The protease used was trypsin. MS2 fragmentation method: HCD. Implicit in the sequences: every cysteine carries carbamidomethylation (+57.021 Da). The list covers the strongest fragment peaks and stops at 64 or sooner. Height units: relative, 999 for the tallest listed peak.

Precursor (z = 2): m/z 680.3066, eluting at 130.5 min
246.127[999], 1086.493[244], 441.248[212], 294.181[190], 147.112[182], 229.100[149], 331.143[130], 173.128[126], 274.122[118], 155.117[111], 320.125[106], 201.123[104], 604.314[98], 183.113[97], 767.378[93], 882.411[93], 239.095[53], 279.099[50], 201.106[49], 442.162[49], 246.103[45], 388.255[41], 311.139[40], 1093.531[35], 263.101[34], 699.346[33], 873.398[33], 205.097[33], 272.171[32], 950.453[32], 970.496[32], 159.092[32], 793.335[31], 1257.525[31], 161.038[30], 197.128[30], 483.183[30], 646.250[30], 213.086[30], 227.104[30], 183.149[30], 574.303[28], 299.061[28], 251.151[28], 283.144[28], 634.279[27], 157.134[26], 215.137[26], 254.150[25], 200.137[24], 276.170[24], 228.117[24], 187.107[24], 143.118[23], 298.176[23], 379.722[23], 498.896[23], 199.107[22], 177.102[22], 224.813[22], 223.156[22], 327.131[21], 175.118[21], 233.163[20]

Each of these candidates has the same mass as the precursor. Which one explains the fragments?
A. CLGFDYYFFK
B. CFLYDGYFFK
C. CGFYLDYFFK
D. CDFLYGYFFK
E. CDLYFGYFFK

Choose A, CLGFDYYFFK. Number of matched b and y ions: 9 for A, 4 for B, 4 for C, 4 for D and 4 for E.

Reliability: 0.99
What each peak is:
147.112 y1
177.102 internal-GF-CO
205.097 internal-GF
246.127 a2
263.101 internal-FD
274.122 b2
276.170 y2-H2O
279.099 internal-DY
283.144 internal-YF-CO
294.181 y2
311.139 internal-YF
320.125 internal-GFD
327.131 internal-YY
331.143 b3
441.248 y3
442.162 internal-DYY
604.314 y4
767.378 y5
882.411 y6
1086.493 y8